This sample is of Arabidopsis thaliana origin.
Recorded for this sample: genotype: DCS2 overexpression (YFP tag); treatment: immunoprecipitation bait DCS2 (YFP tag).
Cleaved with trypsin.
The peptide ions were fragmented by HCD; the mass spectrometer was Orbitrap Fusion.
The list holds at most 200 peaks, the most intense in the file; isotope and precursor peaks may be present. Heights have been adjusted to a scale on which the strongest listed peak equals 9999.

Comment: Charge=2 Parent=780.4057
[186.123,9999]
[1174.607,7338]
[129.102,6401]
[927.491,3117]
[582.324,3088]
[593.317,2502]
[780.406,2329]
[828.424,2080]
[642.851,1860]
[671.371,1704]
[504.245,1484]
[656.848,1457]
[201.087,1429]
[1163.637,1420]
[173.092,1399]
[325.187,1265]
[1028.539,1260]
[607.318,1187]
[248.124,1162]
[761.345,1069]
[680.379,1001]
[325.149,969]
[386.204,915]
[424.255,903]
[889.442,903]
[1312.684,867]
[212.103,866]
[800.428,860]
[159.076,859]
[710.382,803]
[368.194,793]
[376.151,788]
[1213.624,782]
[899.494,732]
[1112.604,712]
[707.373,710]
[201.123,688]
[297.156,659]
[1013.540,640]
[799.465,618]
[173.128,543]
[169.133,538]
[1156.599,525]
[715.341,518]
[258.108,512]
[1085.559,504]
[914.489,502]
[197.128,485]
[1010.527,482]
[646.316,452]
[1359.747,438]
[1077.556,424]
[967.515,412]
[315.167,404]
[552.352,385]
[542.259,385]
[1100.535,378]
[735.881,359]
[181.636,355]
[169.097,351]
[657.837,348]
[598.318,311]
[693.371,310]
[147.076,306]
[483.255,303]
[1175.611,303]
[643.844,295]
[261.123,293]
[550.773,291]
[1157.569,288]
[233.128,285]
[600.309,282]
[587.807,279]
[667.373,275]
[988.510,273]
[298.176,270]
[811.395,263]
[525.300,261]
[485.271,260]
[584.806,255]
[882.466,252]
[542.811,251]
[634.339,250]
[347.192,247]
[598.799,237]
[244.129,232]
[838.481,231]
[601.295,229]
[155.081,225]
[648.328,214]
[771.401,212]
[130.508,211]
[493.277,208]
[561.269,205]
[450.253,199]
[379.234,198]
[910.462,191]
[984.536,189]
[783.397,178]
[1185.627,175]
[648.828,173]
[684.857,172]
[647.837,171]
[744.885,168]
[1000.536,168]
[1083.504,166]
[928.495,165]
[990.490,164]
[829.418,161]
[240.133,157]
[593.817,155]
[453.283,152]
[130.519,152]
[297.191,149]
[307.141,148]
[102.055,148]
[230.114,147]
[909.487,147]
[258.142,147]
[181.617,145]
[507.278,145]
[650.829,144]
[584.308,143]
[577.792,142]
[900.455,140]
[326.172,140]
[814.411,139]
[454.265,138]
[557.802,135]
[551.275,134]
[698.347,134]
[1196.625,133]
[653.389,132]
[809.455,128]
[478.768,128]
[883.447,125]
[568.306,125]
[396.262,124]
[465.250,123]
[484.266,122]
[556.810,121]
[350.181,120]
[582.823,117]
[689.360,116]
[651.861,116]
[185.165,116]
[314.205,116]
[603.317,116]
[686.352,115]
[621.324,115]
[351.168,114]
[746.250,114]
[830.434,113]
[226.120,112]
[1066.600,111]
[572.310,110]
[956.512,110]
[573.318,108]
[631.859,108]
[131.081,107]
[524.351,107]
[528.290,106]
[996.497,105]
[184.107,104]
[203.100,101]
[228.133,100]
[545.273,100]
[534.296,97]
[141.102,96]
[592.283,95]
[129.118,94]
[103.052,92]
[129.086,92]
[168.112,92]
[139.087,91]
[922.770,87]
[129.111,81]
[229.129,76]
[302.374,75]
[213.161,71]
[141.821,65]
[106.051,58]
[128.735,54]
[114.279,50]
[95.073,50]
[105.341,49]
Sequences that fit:
  AEGKPYDKPNIVTGA - 99%
Theoretical neutral mass: 1558.7991 Da
Mass error: -1.5 ppm
Bond coverage: 13 of 14
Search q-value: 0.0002
Precursor neutral mass: 1558.797 Da
Cleavage: one end was not made by the enzyme
Order not shown by the fragments: P9-N10
Peak identities: y2 +GA at 147.076; y3 +T at 248.124; y4 +V at 347.192; y7 +PNI at 671.371; y8 +K at 799.465; y9 +D at 914.489; y10 +Y at 1077.556; y11 +P at 1174.607; y11++ at 587.807; y12++ +K at 651.861; y14++ +EG at 744.885; b2 +AE at 201.087; b3 +G at 258.108; b4 +K at 386.204; b5 +P at 483.255; b6 +Y at 646.316; b7 +D at 761.345; b8 +K at 889.442; b10 +PN at 1100.535; b10++ at 550.773; b11 +I at 1213.624; b11++ at 607.318; b12 +V at 1312.684; b12++ at 656.848; b13++ +T at 707.373; b14++ +G at 735.881; y11-H2O at 1156.599; y12-H2O++ at 642.851; b4-H2O at 368.194; b5-H2O at 465.250; b10-NH3 at 1083.504; b10-NH3++ at 542.259; b11-NH3++ at 598.799; b12-H2O++ at 647.837; b12-NH3++ at 648.328; a2 at 173.092; a3 at 230.114; a11 at 1185.627; precursor-H2O++ at 771.401; precursor++ at 780.406; internal EGK-H2O at 297.156; internal IVT at 314.205; internal EGK at 315.167; internal PNI at 325.187; internal PYD at 376.151; internal PNIV at 424.255; internal KPNI at 453.283; internal KPYD at 504.245; internal PNIVT at 525.300; internal PNIVTG at 582.324; internal PYDKP at 601.295; internal PYDKPN at 715.341; immonium E at 102.055; b10++ iso1 at 551.275; b12-NH3++ iso1 at 648.828; y11 iso1 at 1175.611